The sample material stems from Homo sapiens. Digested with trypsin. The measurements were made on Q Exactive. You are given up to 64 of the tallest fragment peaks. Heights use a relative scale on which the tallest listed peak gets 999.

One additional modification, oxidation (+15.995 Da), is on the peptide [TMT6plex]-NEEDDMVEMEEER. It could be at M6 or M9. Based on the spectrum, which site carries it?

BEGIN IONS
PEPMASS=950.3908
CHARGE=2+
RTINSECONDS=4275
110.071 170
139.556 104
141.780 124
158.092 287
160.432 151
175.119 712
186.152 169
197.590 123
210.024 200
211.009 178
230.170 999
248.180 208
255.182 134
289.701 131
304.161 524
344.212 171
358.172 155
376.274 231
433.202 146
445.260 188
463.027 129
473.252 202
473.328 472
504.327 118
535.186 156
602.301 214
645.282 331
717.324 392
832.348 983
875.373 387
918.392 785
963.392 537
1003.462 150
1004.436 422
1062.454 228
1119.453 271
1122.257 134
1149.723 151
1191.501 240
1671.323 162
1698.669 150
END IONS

Fits M9, not M6: b6 at 963.392, b7 at 1062.454 and b8 at 1191.501. The modification is on M9: [TMT6plex]-NEEDDMVEM[Oxidation]EEER.

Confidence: very high
Fragment assignments: 158.092 (y1-NH3), 175.119 (y1), 230.170 (whole tag), 304.161 (y2), 344.212 (b1), 433.202 (y3), 445.260 (a2), 473.252 (b2), 602.301 (b3), 645.282 (y5-CH4SO), 717.324 (b4), 832.348 (b5), 918.392 (parent-CH4SO++), 963.392 (b6), 1004.436 (y8-CH4SO), 1062.454 (b7), 1119.453 (y9-CH4SO), 1191.501 (b8)